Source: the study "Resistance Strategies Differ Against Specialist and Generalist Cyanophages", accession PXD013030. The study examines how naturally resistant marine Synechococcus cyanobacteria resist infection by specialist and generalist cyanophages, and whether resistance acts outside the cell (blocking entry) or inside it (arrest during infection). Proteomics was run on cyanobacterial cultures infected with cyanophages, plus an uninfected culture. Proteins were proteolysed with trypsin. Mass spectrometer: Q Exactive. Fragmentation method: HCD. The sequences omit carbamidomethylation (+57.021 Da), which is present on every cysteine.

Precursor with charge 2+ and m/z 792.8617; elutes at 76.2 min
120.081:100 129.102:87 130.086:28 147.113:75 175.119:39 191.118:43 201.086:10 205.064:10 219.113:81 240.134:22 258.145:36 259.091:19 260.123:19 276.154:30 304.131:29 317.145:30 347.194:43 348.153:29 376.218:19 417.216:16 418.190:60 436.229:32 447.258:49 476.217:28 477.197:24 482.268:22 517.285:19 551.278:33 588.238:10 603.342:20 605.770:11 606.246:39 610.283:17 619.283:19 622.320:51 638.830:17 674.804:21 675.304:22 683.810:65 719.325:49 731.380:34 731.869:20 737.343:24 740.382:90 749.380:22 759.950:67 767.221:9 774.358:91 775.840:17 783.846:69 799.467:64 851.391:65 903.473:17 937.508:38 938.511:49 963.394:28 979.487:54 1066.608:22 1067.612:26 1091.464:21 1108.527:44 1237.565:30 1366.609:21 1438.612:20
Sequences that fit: {"FAEEEKNDAGFAEK": 0.99}
Precursor mass error: -1.0 ppm; Measured neutral mass: 1583.709 Da; Termini: one end was not made by the enzyme; Residues the ladder does not order: none
Peak annotations: 120.081 (imm(F)), 129.102 (y1-H2O), 130.086 (y1-NH3), 147.113 (y1), 191.118 (a2), 201.086 (internal AE), 219.113 (b2), 258.145 (y2-H2O), 259.091 (internal EE), 276.154 (y2), 347.194 (y3), 348.153 (b3), 477.197 (b4), 551.278 (y5), 588.238 (b5-H2O), 606.246 (b5), 610.283 (y11-H2O^2), 619.283 (y11^2), 622.320 (y6), 674.804 (y12-H2O^2), 675.304 (y12-NH3^2), 683.810 (y12^2), 719.325 (y13^2), 737.343 (y7), 783.846 (parent-H2O^2), 851.391 (y8), 963.394 (b8), 979.487 (y9), 1091.464 (b10), 1108.527 (y10), 1237.565 (y11), 1366.609 (y12), 1438.612 (b13)